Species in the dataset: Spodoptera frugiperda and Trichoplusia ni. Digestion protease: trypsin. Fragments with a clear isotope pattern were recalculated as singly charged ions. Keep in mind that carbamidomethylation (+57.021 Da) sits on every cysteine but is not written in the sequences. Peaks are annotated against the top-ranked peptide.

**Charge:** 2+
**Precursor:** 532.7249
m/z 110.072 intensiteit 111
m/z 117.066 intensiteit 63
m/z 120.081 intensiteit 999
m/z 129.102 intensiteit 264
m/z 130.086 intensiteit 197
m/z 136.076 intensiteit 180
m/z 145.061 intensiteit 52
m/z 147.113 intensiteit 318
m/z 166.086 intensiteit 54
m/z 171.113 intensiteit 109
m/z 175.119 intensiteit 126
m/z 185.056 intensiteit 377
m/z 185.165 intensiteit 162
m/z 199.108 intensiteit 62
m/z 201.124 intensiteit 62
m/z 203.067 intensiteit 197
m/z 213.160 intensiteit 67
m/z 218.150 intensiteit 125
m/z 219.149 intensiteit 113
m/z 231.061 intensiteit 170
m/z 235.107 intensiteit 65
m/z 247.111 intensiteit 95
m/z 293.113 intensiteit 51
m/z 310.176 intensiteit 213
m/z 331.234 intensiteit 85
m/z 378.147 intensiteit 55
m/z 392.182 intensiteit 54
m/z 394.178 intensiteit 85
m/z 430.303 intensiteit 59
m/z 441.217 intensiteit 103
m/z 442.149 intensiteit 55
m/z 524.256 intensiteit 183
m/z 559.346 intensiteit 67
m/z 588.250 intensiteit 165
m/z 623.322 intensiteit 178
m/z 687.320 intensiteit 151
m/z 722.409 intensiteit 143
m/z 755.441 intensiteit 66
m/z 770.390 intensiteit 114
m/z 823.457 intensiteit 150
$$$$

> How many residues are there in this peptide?
It contains 8 residues.

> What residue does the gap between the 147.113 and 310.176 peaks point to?
The observed gap, 163.063, agrees with the residue mass of tyrosine (Y), 163.063.

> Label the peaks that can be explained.
ion	m/z
y1 +K	147.11
y2 +Y	310.18
y3 +M	441.22
y4 +M(+15.99)	588.25
y5 +V	687.32
b2 +DD	231.06
y1-H2O	129.10
y1-NH3	130.09
y4-CH4SO	524.26
y5-CH4SO	623.32
y6-CH4SO	770.39
a2	203.07
internal VM(+15.99)	247.11
internal FVM(+15.99)	394.18
internal M(+15.99)MY	442.15
imm(F)	120.08
imm(Y)	136.08

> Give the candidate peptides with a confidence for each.
* DDFVM(+15.99)MYK (confidence 90%)
* DDFVMM(+15.99)YK (confidence 5%)
Too few site-determining ions to place the modification firmly.

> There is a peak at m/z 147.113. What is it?
The ion y1 gives the peak at m/z 147.113; it corresponds to the last residue (K), charge 1+.

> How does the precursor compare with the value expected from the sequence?
That is an error of -0.2 ppm, since the calculated m/z is 532.7250.

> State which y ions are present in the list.
y1, y2, y3, y4 and y5.